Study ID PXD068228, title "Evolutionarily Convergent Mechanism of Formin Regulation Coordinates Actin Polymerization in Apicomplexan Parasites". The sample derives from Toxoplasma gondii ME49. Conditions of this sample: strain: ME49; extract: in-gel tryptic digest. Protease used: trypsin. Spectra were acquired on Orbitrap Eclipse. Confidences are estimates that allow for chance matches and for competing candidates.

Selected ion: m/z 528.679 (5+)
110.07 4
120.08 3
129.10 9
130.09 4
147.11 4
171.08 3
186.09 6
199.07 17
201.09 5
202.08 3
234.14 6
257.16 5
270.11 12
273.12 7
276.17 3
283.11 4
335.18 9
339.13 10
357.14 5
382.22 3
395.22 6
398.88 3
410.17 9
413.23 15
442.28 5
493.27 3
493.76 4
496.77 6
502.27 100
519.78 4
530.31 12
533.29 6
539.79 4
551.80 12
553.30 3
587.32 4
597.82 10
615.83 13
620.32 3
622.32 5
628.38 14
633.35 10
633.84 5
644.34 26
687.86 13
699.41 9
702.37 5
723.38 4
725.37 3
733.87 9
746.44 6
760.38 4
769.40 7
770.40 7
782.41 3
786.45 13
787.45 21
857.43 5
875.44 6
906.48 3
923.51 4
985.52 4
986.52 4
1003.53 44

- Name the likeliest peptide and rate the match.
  {"KFHPDKVAAAEASGGAVPQRPSGFSK": "99%"}

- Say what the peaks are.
  Imm-H (110.07), Imm-F (120.08), y1-H2O+ (129.10), y1-NH3+ (130.09), y1+ (147.11), internal GGA (186.09), internal AE (201.09), internal SGG (202.08), y2+ (234.14), internal ASGG (273.12), b2+ (276.17), y9+++ (335.18), internal PQR (382.22), b3-H2O+ (395.22), b11+++ (398.88), b3+ (413.23), y9-H2O++ (493.27), y9-NH3++ (493.76), y9++ (502.27), b10++ (533.29), y10++ (551.80), y11++ (587.32), b11++ (597.82), y12++ (615.83), y6+ (622.32), y13++ (644.34), y14++ (687.86), y15++ (723.38), b15-NH3++ (725.37), b15++ (733.87), b16-H2O++ (760.38), b16++ (769.40), y8+ (906.48), b8+ (923.51), y9-H2O+ (985.52), y9-NH3+ (986.52), y9+ (1003.53)

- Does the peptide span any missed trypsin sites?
  After K1 and K6; 2 in total.